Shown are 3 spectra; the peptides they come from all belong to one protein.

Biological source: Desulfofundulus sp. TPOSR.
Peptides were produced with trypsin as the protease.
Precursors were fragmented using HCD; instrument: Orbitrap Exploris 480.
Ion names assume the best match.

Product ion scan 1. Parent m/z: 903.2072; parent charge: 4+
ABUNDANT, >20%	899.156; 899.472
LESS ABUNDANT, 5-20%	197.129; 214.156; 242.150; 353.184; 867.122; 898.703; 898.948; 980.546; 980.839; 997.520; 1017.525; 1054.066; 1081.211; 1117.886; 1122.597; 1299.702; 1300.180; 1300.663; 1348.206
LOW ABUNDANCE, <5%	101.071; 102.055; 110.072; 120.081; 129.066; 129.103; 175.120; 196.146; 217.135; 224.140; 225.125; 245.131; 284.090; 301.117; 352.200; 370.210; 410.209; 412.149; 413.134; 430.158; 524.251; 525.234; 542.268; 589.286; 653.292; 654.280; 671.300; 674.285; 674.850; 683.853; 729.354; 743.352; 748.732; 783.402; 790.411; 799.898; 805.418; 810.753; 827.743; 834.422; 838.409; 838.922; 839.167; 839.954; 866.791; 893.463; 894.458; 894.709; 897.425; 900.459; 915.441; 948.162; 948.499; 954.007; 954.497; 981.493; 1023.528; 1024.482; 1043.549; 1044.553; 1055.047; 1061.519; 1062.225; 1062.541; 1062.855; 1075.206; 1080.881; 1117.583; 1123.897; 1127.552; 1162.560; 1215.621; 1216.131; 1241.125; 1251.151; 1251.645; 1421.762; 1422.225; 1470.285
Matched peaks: 175.120 (y1 +R), 683.853 (y11^2), 783.402 (y13^2 +AQ), 839.954 (y14^2 +L), 954.007 (y16^2 +VE), 997.520 (y17^2 +S), 1054.066 (y18^2 +I), 1122.597 (y19^2 +H), 748.732 (y19^3), 1215.621 (y20^2 +W), 810.753 (y20^3), 1251.151 (y21^2 +A), 834.422 (y21^3), 1299.702 (y22^2 +P), 866.791 (y22^3), 1348.206 (y23^2 +P), 899.156 (y23^3), 1421.762 (y24^2 +F), 948.162 (y24^3), 1470.285 (y25^2 +P), 1023.528 (y26^3 +E), 1080.881 (y28^3 +GD), 242.150 (b2 +QI), 370.210 (b3 +Q), 542.268 (b5 +GD), 671.300 (b6 +E), 915.441 (b8 +PF), 1251.645 (y10-H2O), 674.850 (y11-H2O^2), 224.140 (b2-H2O), 225.125 (b2-NH3), 352.200 (b3-H2O), 353.184 (b3-NH3), 410.209 (b4-NH3), 524.251 (b5-H2O), 525.234 (b5-NH3), 653.292 (b6-H2O), 654.280 (b6-NH3), 897.425 (b8-H2O), 1162.560 (b11-H2O), 743.352 (b13-H2O^2), 799.898 (b14-H2O^2), 101.071 (a1), 214.156 (a2), 898.703 (precursor-H2O^4), 898.948 (precursor-NH3^4), 301.117 (int(QGD)), 430.158 (int(QGDE)), 102.055 (immonium E), 110.072 (immonium H), 120.081 (immonium F), 867.122 (y22^3 13C), 948.499 (y24^3 13C), 1081.211 (y28^3 13C), 1216.131 (y20^2 13C)
Proposed peptide: QIQGDEPFPPAWHISVELAQPLRYGENPHQR 99%

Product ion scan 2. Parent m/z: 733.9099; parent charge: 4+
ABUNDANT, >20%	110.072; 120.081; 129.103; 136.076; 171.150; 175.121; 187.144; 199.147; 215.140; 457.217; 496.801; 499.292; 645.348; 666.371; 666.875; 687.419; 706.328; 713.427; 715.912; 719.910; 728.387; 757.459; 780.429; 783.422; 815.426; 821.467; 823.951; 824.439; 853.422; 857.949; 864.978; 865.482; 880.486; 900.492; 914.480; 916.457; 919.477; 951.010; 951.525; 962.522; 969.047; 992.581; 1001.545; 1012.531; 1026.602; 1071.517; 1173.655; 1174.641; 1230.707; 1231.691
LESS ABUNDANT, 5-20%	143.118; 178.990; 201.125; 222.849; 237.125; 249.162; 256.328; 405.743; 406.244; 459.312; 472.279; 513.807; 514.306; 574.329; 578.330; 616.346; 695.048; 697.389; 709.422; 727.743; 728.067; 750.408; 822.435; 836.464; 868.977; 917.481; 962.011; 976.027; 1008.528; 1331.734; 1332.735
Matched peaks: 459.312 (y4), 574.329 (y5 +D), 687.419 (y6 +L), 1026.602 (y9 +PEI), 513.807 (y9^2), 1230.707 (y11 +GF), 1331.734 (y12 +T), 666.371 (y12^2), 715.912 (y13^2 +V), 780.429 (y14^2 +E), 823.951 (y15^2 +S), 962.011 (y17^2 +YI), 1012.531 (y18^2 +T), 215.140 (b2 +TL), 472.279 (b4 +KE), 713.427 (b7 +AGL), 405.743 (b8^2 +P), 1173.655 (b11 +VTY), 880.486 (b17^2), 129.103 (y1-H2O), 815.426 (y15-NH3^2), 992.581 (b10-H2O), 496.801 (b10-H2O^2), 578.330 (b11-H2O^2), 187.144 (a2), 201.125 (int(VT)), 120.081 (immonium F), 136.076 (immonium Y), 514.306 (y9^2 13C), 666.875 (y12^2 13C), 1332.735 (y12 13C)
Proposed peptide: TLKEAGLPVTYISEVTGFPEILDGRVK 99%

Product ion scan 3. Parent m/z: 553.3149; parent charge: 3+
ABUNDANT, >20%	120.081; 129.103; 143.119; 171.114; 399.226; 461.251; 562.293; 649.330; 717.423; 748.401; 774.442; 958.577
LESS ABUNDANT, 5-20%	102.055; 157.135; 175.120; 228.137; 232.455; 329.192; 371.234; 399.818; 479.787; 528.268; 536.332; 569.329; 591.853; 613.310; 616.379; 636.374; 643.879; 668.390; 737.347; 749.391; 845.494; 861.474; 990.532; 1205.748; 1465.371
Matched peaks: 175.120 (y1 +R), 461.251 (y5), 562.293 (y6 +T), 649.330 (y7 +S), 748.401 (y8 +V), 861.474 (y9 +I), 990.532 (y10 +E), 171.114 (b2 +GL), 399.226 (b4 +VE), 569.329 (b6 +LG), 329.192 (y3-H2O), 143.119 (a2), 371.234 (a4), 102.055 (immonium E)
Proposed peptide: GLVELGVEIVSTGGTAR 90%

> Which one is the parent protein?
Bifunctional purine biosynthesis protein PurH (purH, A0A1M6IV41, Desulfofundulus thermosubterraneus).

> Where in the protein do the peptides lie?
GLVELGVEIVSTGGTAR (19-35), TLKEAGLPVTYISEVTGFPEILDGRVK (36-62), QIQGDEPFPPAWHISVELAQPLRYGENPHQR (189-219).

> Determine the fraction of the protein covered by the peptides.
They account for 75 of the protein's 510 residues (15%).